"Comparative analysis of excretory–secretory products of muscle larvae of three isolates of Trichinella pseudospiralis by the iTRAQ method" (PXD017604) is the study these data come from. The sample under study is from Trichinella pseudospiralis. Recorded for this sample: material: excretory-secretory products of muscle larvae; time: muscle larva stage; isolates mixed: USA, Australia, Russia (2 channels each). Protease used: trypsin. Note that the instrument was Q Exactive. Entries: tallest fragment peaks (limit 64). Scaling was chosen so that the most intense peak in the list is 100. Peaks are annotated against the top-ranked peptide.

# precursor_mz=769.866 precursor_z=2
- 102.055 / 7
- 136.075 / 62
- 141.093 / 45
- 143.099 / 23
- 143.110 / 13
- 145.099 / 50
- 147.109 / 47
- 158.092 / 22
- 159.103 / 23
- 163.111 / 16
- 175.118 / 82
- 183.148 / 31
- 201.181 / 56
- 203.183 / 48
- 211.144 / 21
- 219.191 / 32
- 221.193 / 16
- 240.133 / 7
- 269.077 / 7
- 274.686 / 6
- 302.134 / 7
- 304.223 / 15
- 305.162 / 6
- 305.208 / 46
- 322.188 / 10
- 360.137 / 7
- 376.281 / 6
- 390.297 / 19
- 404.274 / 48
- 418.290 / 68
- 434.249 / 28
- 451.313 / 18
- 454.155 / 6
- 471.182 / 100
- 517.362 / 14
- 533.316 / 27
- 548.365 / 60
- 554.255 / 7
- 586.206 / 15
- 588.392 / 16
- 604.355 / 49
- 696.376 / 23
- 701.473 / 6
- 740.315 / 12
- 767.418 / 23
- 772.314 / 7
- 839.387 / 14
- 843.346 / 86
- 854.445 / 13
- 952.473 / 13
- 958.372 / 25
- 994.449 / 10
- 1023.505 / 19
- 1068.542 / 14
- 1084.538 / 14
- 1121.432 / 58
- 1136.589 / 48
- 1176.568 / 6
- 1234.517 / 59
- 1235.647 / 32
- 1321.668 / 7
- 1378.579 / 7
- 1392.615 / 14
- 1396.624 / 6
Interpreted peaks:
* 175.118 = y1 +R
* 322.188 = y2 +F
* 471.182 = y3 +C(mmts)
* 586.206 = y4 +D
* 772.314 = y6 +SV
* 843.346 = y7 +A
* 958.372 = y8 +D
* 1121.432 = y9 +Y
* 418.290 = b1 +(itraq8)-I
* 696.376 = b3 +YD
* 767.418 = b4 +A
* 854.445 = b5 +S
* 1068.542 = b7 +VD
* 158.092 = y1-NH3
* 305.162 = y2-NH3
* 454.155 = y3-NH3
* 390.297 = a1
* 302.134 = internal-SVD
* 136.075 = immonium Y
* 305.208 = intact tag
Match: (itraq8)-IYDASVDC(mmts)FR - almost certain
Modified residues: an iTRAQ 8-plex tag on the N-terminus and methylthio (MMTS) blocking on C8
Chemical formula: C60[13C]7H103N16[15N]O20S2
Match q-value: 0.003
Observed mass: 1537.717 Da
Specificity: one end was not made by the enzyme
Order not shown by the fragments: none